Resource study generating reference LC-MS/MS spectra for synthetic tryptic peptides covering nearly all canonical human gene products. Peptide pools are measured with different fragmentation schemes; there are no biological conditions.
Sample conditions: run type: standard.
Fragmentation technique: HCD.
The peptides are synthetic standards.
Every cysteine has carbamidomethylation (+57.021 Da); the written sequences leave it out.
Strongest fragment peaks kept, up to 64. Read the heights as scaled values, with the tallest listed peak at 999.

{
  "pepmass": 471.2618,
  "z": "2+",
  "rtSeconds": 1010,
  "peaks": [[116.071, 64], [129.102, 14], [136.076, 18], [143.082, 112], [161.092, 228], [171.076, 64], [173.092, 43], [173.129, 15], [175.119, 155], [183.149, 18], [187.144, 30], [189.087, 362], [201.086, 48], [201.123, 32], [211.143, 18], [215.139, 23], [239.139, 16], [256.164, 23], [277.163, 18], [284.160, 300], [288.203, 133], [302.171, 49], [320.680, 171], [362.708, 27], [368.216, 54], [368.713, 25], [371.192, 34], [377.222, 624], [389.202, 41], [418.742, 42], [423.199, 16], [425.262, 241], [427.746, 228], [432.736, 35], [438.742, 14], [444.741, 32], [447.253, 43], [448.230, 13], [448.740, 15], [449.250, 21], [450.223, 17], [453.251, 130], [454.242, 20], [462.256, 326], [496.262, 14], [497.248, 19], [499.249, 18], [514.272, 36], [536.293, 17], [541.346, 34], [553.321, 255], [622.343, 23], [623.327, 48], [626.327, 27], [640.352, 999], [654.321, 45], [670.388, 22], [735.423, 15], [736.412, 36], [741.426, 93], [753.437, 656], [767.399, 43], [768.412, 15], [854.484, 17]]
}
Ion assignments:
y1 +R: 175.119
y2 +L: 288.203
y3 +H: 425.262
y4 +Q: 553.321
y4²⁺: 277.163
y5 +S: 640.352
y5²⁺: 320.680
y6 +L: 753.437
y6²⁺: 377.222
y7 +T: 854.484
y7²⁺: 427.746
b2 +ST: 189.087
b3 +L: 302.171
b4 +S: 389.202
b6 +QH: 654.321
b7 +L: 767.399
y4-NH3: 536.293
y5-H2O: 622.343
y5-NH3: 623.327
y6-H2O: 735.423
y6-NH3: 736.412
y6-H2O²⁺: 368.216
y6-NH3²⁺: 368.713
y7-H2O²⁺: 418.742
b2-H2O: 171.076
b3-H2O: 284.160
b4-H2O: 371.192
b5-H2O: 499.249
a2: 161.092
a6: 626.327
p-H2O²⁺: 462.256
int(LS-CO): 173.129
int(TL-CO): 187.144
int(LS): 201.123
int(TL): 215.139
Plausible peptides:
  STLSQHLR (99%)
PTMs: none
Neutral mass: 940.509 Da
Residues the ladder does not order: none